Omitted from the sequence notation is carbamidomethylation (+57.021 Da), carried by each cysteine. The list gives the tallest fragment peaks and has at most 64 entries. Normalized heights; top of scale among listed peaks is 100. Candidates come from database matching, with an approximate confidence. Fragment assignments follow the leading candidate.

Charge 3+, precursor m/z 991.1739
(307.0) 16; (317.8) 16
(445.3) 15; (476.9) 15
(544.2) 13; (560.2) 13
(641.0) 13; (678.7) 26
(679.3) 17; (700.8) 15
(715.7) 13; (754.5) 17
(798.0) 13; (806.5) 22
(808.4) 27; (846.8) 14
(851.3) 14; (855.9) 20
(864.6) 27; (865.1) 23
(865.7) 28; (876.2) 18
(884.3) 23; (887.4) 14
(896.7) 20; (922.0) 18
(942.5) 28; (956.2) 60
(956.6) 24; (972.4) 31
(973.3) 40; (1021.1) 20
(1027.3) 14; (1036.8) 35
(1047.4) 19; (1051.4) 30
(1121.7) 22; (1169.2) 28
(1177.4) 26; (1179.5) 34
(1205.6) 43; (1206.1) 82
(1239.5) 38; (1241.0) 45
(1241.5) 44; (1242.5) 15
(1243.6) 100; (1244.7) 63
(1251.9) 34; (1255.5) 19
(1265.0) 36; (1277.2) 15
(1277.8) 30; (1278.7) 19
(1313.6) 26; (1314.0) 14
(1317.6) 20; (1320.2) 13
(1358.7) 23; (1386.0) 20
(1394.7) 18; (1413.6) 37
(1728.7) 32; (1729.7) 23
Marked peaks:
y7 851.3
y9 1121.7
y13^2 808.4
y14 1728.7
y14^2 865.1
y17^2 1036.8
b12 1243.6
b13^2 678.7
b22^2 1239.5
b25^2 1413.6
y14-18^2 855.9
b12 M+1 1244.7
y14 M+1 1729.7
Best candidate: (ac)-MAGKATALNTNQLFAYLNREDIAEFK (0.90)
Modified residues: acetylation on the N-terminus
Precursor mass error: +3.0 ppm
Matched intensity: 27%
Cleavages seen: 7 of 25
Protein: Putative major capsid protein (C4TIF1)
Position in protein: 1-26
Species: Escherichia coli
Measured neutral mass: 2970.500 Da

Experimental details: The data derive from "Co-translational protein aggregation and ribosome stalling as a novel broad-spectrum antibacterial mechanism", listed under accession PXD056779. Source organism: Escherichia coli. Conditions of this sample: material: cells. Enzyme: trypsin. Recorded on LTQ Orbitrap Elite. Fragment tolerance: 0.5 m/z.